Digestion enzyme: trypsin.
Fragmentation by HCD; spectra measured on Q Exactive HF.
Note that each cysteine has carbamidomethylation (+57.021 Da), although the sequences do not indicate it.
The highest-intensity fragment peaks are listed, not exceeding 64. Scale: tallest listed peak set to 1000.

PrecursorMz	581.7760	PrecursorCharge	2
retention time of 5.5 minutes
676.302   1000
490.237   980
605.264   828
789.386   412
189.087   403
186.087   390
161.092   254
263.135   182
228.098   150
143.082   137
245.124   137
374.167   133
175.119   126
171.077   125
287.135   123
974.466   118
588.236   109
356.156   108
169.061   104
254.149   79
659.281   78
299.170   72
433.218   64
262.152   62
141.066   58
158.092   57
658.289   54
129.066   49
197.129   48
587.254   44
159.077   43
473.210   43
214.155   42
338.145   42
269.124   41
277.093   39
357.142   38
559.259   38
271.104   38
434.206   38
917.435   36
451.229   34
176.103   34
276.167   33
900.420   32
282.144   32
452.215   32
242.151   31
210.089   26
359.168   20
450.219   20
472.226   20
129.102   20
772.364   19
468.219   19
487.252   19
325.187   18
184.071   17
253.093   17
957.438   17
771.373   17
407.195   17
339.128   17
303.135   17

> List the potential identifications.
STGQLAN(+0.98)GGNSR (secure, 99%)

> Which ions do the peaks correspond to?
y1 = 175.119 | y2 = 262.152 | y4 = 433.218 | y5 = 490.237 | y6 = 605.264 | y6++ = 303.135 | y7 = 676.302 | y8 = 789.386 | y10 = 974.466 | b2 = 189.087 | b4 = 374.167 | b5 = 487.252 | y1-NH3 = 158.092 | y2-NH3 = 245.124 | y3-NH3 = 359.168 | y5-H2O = 472.226 | y5-NH3 = 473.210 | y6-H2O = 587.254 | y6-NH3 = 588.236 | y7-H2O = 658.289 | y7-NH3 = 659.281 | y8-H2O = 771.373 | y8-NH3 = 772.364 | y9-NH3 = 900.420 | y9-H2O++ = 450.219 | y10-NH3 = 957.438 | b2-H2O = 171.077 | b3-H2O = 228.098 | b4-H2O = 356.156 | b4-NH3 = 357.142 | a2 = 161.092 | internal TG-H2O = 141.066 | internal TG = 159.077 | internal GQ = 186.087 | internal QL-CO = 214.155 | internal QL = 242.151 | internal TGQ-H2O = 269.124 | internal TGQ = 287.135 | internal GQL = 299.170

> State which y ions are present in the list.
y1, y2, y4, y5, y6, y7, y8 and y10.

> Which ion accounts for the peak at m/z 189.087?
The ion b2 accounts for m/z 189.087: the first 2 residues (ST), charge 1+.

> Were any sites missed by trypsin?
There are none.

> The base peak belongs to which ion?
The ion at m/z 676.302 is y7, corresponding to the last 7 residues (ANGGNSR), charge 1+.